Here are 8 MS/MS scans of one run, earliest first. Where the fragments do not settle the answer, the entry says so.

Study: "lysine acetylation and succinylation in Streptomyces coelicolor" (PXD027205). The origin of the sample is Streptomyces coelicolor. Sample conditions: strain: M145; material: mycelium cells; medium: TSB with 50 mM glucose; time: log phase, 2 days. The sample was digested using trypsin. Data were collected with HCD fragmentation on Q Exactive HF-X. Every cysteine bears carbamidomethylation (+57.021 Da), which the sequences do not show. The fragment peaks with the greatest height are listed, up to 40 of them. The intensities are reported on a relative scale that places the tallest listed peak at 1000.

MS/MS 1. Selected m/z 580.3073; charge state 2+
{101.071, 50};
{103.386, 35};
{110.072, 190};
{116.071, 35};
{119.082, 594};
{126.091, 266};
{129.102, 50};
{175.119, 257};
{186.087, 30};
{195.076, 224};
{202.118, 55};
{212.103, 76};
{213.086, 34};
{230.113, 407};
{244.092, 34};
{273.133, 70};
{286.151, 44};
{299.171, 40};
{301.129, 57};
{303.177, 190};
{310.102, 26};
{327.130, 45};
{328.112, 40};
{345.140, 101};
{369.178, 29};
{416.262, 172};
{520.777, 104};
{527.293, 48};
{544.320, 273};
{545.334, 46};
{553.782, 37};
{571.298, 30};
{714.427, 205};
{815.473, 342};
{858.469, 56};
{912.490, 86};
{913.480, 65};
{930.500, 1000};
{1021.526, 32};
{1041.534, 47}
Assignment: unassigned

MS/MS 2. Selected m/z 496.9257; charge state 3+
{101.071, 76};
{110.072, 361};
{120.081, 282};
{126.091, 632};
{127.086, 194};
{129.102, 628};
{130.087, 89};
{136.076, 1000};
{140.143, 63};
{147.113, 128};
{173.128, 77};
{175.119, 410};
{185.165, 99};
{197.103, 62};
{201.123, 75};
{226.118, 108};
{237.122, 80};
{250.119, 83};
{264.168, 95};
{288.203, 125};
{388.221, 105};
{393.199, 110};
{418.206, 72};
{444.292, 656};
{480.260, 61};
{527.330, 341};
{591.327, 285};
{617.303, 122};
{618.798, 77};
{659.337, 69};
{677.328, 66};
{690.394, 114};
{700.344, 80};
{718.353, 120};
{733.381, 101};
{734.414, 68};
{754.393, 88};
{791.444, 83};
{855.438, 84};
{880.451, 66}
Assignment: KNYGK[+42.0106]TYM[+15.9949]GVIR with an M+1 precursor
ID confidence: 80%
Alternatives: none found
Marked peaks:
{101.071, 76} "unknown";
{110.072, 361} "unknown";
{120.081, 282} "unknown";
{126.091, 632} "Imm-K(ac)-NH3";
{127.086, 194} "unknown";
{129.102, 628} "unknown";
{130.087, 89} "unknown";
{136.076, 1000} "Imm-Y";
{140.143, 63} "unknown";
{147.113, 128} "unknown";
{173.128, 77} "unknown";
{175.119, 410} "y1";
{185.165, 99} "unknown";
{197.103, 62} "unknown";
{201.123, 75} "unknown";
{226.118, 108} "b2-NH3";
{237.122, 80} "unknown";
{250.119, 83} "unknown";
{264.168, 95} "unknown";
{288.203, 125} "y2";
{388.221, 105} "unknown";
{393.199, 110} "unknown";
{418.206, 72} "unknown";
{444.292, 656} "y4";
{480.260, 61} "unknown";
{527.330, 341} "y5-CH4SO";
{591.327, 285} "y5";
{617.303, 122} "unknown";
{618.798, 77} "unknown";
{659.337, 69} "unknown";
{677.328, 66} "unknown";
{690.394, 114} "y6-CH4SO";
{700.344, 80} "unknown";
{718.353, 120} "unknown";
{733.381, 101} "unknown";
{734.414, 68} "unknown";
{754.393, 88} "y6";
{791.444, 83} "y7-CH4SO";
{855.438, 84} "y7";
{880.451, 66} "unknown"

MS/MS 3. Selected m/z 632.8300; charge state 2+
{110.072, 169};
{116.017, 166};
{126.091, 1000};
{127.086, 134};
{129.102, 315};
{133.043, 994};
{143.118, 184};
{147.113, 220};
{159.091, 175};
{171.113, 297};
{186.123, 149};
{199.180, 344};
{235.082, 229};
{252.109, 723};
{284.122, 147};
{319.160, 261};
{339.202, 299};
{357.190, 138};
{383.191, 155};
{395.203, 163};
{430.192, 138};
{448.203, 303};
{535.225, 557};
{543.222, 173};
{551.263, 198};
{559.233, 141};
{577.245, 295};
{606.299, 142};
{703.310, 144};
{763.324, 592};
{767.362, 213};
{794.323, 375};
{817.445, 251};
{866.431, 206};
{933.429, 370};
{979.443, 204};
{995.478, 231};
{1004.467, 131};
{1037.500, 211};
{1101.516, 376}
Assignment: VAVEVK[+27.9949]TDGYR
ID confidence: 40%
Alternatives: none found
Marked peaks:
{110.072, 169} "unknown";
{116.017, 166} "unknown";
{126.091, 1000} "unknown";
{127.086, 134} "unknown";
{129.102, 315} "unknown";
{133.043, 994} "unknown";
{143.118, 184} "a2";
{147.113, 220} "unknown";
{159.091, 175} "unknown";
{171.113, 297} "b2";
{186.123, 149} "unknown";
{199.180, 344} "unknown";
{235.082, 229} "unknown";
{252.109, 723} "unknown";
{284.122, 147} "unknown";
{319.160, 261} "unknown";
{339.202, 299} "unknown";
{357.190, 138} "unknown";
{383.191, 155} "unknown";
{395.203, 163} "y3";
{430.192, 138} "unknown";
{448.203, 303} "unknown";
{535.225, 557} "unknown";
{543.222, 173} "unknown";
{551.263, 198} "unknown";
{559.233, 141} "unknown";
{577.245, 295} "unknown";
{606.299, 142} "unknown";
{703.310, 144} "unknown";
{763.324, 592} "unknown";
{767.362, 213} "y6";
{794.323, 375} "unknown";
{817.445, 251} "unknown";
{866.431, 206} "y7";
{933.429, 370} "unknown";
{979.443, 204} "unknown";
{995.478, 231} "y8";
{1004.467, 131} "unknown";
{1037.500, 211} "unknown";
{1101.516, 376} "unknown"

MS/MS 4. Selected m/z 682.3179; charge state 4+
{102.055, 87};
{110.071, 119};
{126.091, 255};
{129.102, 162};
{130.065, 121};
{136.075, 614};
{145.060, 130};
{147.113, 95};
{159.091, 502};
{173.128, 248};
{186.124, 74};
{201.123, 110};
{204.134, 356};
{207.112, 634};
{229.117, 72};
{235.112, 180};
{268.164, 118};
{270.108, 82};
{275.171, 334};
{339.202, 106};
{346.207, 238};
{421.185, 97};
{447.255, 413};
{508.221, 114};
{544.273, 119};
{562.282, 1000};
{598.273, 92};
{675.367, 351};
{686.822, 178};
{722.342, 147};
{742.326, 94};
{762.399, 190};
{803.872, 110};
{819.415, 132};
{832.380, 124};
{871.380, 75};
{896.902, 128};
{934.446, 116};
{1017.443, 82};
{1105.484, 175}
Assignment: AYWSPHPEHPK[+43.0058]AYGENGSLDTAAGK
ID confidence: 85%
Alternatives: none found
Modifications: carbamylation on K11 | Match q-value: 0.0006 | Stretches of unproven order: A1-W3, P5-H6, P7-H9, P10-N16
Marked peaks:
{102.055, 87} "Imm-E";
{110.071, 119} "Imm-H";
{126.091, 255} "unknown";
{129.102, 162} "y1-H2O";
{130.065, 121} "unknown";
{136.075, 614} "Imm-Y";
{145.060, 130} "int GS";
{147.113, 95} "y1";
{159.091, 502} "Imm-W";
{173.128, 248} "int SL-CO";
{186.124, 74} "y2-H2O";
{201.123, 110} "int SL";
{204.134, 356} "y2";
{207.112, 634} "a2";
{229.117, 72} "int LD";
{235.112, 180} "unknown";
{268.164, 118} "unknown";
{270.108, 82} "unknown";
{275.171, 334} "y3";
{339.202, 106} "unknown";
{346.207, 238} "y4";
{421.185, 97} "b3";
{447.255, 413} "y5";
{508.221, 114} "b4";
{544.273, 119} "y6-H2O";
{562.282, 1000} "y6";
{598.273, 92} "int PHPEH";
{675.367, 351} "y7";
{686.822, 178} "unknown";
{722.342, 147} "unknown";
{742.326, 94} "b6";
{762.399, 190} "y8";
{803.872, 110} "unknown";
{819.415, 132} "y9";
{832.380, 124} "unknown";
{871.380, 75} "unknown";
{896.902, 128} "unknown";
{934.446, 116} "unknown";
{1017.443, 82} "b18-H2O^2";
{1105.484, 175} "b9"

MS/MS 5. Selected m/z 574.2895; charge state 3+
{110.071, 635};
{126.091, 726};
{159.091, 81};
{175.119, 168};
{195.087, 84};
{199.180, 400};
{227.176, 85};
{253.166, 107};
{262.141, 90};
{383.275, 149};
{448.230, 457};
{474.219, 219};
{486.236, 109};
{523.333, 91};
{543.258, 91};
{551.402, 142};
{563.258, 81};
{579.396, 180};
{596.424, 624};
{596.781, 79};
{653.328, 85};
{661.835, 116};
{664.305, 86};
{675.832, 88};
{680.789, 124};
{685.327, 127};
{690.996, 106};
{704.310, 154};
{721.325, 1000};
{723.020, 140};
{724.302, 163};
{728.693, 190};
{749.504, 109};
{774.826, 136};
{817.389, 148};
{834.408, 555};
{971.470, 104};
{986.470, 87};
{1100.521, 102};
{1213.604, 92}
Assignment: GK[+43.0058]HLPDNVLETPDDK
ID confidence: 35%
Alternatives: none found
Marked peaks:
{110.071, 635} "Imm-H";
{126.091, 726} "unknown";
{159.091, 81} "unknown";
{175.119, 168} "unknown";
{195.087, 84} "unknown";
{199.180, 400} "unknown";
{227.176, 85} "unknown";
{253.166, 107} "unknown";
{262.141, 90} "y2";
{383.275, 149} "unknown";
{448.230, 457} "unknown";
{474.219, 219} "y4";
{486.236, 109} "unknown";
{523.333, 91} "unknown";
{543.258, 91} "unknown";
{551.402, 142} "unknown";
{563.258, 81} "unknown";
{579.396, 180} "unknown";
{596.424, 624} "unknown";
{596.781, 79} "unknown";
{653.328, 85} "unknown";
{661.835, 116} "unknown";
{664.305, 86} "unknown";
{675.832, 88} "unknown";
{680.789, 124} "unknown";
{685.327, 127} "unknown";
{690.996, 106} "unknown";
{704.310, 154} "y6";
{721.325, 1000} "unknown";
{723.020, 140} "unknown";
{724.302, 163} "unknown";
{728.693, 190} "unknown";
{749.504, 109} "unknown";
{774.826, 136} "unknown";
{817.389, 148} "y7";
{834.408, 555} "unknown";
{971.470, 104} "unknown";
{986.470, 87} "unknown";
{1100.521, 102} "unknown";
{1213.604, 92} "unknown"

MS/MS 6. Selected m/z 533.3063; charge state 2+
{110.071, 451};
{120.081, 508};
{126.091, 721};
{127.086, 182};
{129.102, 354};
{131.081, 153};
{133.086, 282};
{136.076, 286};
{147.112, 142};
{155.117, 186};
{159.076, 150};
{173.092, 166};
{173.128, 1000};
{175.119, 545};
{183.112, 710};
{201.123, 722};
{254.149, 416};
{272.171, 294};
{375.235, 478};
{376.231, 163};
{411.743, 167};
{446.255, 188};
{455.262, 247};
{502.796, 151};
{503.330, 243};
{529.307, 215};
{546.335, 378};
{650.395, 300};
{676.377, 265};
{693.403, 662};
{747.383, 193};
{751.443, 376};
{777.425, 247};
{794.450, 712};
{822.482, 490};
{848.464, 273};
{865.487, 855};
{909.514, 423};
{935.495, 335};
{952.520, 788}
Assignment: unknown

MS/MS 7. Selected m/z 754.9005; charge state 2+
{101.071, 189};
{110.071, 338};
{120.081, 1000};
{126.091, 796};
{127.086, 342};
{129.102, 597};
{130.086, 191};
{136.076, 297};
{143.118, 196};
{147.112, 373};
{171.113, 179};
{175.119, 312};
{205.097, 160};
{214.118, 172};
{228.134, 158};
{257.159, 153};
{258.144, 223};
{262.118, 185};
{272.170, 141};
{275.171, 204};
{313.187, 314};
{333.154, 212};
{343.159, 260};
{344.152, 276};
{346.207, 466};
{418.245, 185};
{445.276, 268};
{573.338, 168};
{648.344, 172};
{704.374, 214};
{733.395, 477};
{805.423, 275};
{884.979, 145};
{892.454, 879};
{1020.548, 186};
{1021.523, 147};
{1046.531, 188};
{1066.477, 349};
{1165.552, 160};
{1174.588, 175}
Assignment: unknown

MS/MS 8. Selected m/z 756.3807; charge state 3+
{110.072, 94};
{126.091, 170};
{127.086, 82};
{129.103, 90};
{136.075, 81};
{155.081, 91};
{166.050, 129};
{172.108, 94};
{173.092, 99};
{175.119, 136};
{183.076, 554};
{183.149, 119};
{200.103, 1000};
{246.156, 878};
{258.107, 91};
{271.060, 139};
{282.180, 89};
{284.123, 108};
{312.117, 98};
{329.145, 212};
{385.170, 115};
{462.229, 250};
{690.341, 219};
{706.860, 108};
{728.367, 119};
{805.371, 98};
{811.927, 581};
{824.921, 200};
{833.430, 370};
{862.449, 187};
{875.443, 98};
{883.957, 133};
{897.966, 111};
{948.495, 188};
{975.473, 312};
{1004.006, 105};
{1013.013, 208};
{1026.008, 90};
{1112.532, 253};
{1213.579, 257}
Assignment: AQETATPIAK[+43.0058]THGLDLDTDAR
ID confidence: 45%
Alternatives: none found
Marked peaks:
{110.072, 94} "Imm-H";
{126.091, 170} "unknown";
{127.086, 82} "unknown";
{129.103, 90} "unknown";
{136.075, 81} "unknown";
{155.081, 91} "int TA-H2O";
{166.050, 129} "unknown";
{172.108, 94} "a2";
{173.092, 99} "int TA";
{175.119, 136} "y1";
{183.076, 554} "b2-NH3";
{183.149, 119} "unknown";
{200.103, 1000} "b2";
{246.156, 878} "y2";
{258.107, 91} "int QE";
{271.060, 139} "unknown";
{282.180, 89} "int PIA";
{284.123, 108} "unknown";
{312.117, 98} "b3-NH3";
{329.145, 212} "b3";
{385.170, 115} "unknown";
{462.229, 250} "y4";
{690.341, 219} "y6";
{706.860, 108} "unknown";
{728.367, 119} "y13^2";
{805.371, 98} "y7";
{811.927, 581} "unknown";
{824.921, 200} "y15-NH3^2";
{833.430, 370} "y15^2";
{862.449, 187} "unknown";
{875.443, 98} "y16-NH3^2";
{883.957, 133} "y16^2";
{897.966, 111} "unknown";
{948.495, 188} "unknown";
{975.473, 312} "y9";
{1004.006, 105} "unknown";
{1013.013, 208} "unknown";
{1026.008, 90} "y19-NH3^2";
{1112.532, 253} "y10";
{1213.579, 257} "y11"